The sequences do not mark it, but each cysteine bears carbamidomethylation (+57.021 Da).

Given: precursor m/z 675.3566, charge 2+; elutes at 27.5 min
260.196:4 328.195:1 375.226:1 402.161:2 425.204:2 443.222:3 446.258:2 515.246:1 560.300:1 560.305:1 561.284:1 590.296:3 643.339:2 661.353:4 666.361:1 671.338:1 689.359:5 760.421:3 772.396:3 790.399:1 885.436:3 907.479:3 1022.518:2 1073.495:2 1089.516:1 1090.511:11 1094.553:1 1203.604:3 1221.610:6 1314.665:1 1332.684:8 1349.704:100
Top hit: KGAADFVTNADIK
Confidence: 99%
Mods: none; Formula: C59H96N16O20; Share of listed intensity explained: 88%; Bonds covered: 10 of 12; Protein match: Inositol-1-monophosphatase (suhB, Q9A3D5); Organism: Caulobacter vibrioides; Neutral mass: 1348.699 Da; Order not shown by the fragments: G2-A4
Explained peaks: y2 (260.196), b4 (328.195), y3 (375.226), TNAD internal (402.161), b5 (443.222), y4 (446.258), y5 (560.305), b6 (590.296), y6-H2O (643.339), y6 (661.353), p-H2O^2 (666.361), b7 (689.359), y7 (760.421), b8-H2O (772.396), b8 (790.399), y8 (907.479), y9 (1022.518), b11-NH3 (1073.495), b11 (1090.511), b12 (1203.604), y12 (1221.610), p (1349.704)

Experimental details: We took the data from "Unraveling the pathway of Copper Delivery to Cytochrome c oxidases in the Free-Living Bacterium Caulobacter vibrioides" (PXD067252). Sample origin: Caulobacter vibrioides NA1000. The sample: strain: NA1000; material: whole cells. Digestion protease: trypsin. Tandem mass spectra were obtained on timsTOF Pro.